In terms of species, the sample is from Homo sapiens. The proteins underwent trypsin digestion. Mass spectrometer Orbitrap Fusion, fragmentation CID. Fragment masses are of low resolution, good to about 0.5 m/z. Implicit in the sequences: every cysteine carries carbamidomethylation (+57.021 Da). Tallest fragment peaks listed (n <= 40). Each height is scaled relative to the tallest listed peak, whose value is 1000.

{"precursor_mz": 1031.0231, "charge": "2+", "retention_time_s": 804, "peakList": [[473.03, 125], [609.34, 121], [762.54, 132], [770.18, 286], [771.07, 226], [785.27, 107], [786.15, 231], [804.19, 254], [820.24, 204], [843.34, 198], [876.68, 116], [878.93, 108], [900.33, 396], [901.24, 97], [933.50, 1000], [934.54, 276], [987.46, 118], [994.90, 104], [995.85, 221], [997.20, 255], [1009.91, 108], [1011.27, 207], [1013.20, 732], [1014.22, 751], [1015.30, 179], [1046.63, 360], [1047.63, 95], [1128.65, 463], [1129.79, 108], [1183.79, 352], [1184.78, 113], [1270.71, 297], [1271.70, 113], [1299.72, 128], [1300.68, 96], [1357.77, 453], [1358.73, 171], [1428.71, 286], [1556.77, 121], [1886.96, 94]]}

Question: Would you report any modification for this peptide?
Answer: No, nothing to report.

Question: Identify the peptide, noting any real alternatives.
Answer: YVLEQASSHIGNSTQATVR, probability 99%

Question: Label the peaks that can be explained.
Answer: y7 (762.54), y15-18(2+) (770.18), y8 (876.68), y17(2+) (900.33), y9 (933.50), y9 iso1 (934.54), y10 (1046.63), y10 iso1 (1047.63), b10 (1128.65), b10 iso1 (1129.79), y11 (1183.79), y11 iso1 (1184.78), y12 (1270.71), y12 iso1 (1271.70), b12 (1299.72), b12 iso1 (1300.68), y13 (1357.77), y13 iso1 (1358.73), y14 (1428.71), y15 (1556.77), b18 (1886.96)